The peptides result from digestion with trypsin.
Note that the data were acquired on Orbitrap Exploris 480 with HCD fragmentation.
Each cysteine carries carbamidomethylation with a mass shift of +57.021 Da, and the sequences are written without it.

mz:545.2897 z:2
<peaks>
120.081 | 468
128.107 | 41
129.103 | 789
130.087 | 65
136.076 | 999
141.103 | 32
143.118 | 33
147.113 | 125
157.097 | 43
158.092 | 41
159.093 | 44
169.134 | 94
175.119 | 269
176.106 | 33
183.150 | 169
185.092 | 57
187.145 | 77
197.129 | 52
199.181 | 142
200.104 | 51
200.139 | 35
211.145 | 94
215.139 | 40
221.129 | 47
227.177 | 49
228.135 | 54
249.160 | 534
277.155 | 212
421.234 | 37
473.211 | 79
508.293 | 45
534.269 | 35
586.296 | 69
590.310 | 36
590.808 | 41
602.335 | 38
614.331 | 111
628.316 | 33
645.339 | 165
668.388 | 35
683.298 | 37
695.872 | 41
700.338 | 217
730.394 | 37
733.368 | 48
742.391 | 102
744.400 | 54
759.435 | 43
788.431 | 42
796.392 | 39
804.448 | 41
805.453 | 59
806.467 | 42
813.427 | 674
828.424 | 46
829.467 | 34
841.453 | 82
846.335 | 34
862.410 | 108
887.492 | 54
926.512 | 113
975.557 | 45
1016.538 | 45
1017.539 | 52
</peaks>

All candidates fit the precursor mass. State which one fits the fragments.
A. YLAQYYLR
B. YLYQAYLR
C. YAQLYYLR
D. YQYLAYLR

Option: A; peptide: YLAQYYLR. The matched b and y ions number 6 for A, 4 for B, 3 for C and 2 for D.

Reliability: very strong
Assignments: 136.076 [Y immonium], 158.092 [y1-NH3], 175.119 [y1], 200.104 [internal-AQ], 249.160 [a2], 277.155 [b2], 614.331 [y4], 742.391 [y5], 813.427 [y6], 926.512 [y7]